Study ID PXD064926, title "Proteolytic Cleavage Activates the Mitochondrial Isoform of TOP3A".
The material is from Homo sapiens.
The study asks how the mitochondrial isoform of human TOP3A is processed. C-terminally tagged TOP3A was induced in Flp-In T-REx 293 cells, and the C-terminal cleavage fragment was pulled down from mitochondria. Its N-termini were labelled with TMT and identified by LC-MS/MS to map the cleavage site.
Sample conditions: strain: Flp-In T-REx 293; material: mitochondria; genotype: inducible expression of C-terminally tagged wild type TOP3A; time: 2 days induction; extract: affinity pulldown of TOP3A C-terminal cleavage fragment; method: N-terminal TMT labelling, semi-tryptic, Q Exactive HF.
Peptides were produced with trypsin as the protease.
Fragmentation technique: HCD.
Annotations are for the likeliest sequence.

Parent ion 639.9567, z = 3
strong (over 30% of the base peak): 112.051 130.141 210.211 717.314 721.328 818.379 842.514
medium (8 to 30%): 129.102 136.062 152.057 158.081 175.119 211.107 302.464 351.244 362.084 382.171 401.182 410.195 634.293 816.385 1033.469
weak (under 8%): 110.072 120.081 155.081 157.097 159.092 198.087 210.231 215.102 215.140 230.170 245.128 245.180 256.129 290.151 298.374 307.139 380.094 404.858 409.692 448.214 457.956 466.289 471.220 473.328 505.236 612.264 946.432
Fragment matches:
imm W: 159.092
y1+: 175.119
b2+: 215.102
internal PGT: 256.129
y7-NH3++: 401.182
y7++: 409.692
y4+: 448.214
internal PGTSGA: 471.220
b6-H2O+: 612.264
y5+: 634.293
y6+: 721.328
y7+: 818.379
y9+: 946.432
y10+: 1033.469
Best match: VDENTAPGTSGAPSWTGDR (0.99)
Molecular formula: C79H120N24O32
Monoisotopic mass: 1916.8500 Da
Error: -0.9 ppm
Share of listed intensity explained: 37%
Bond coverage: 8 of 18
Taxon: Homo sapiens
Cleavage: one end was not made by the enzyme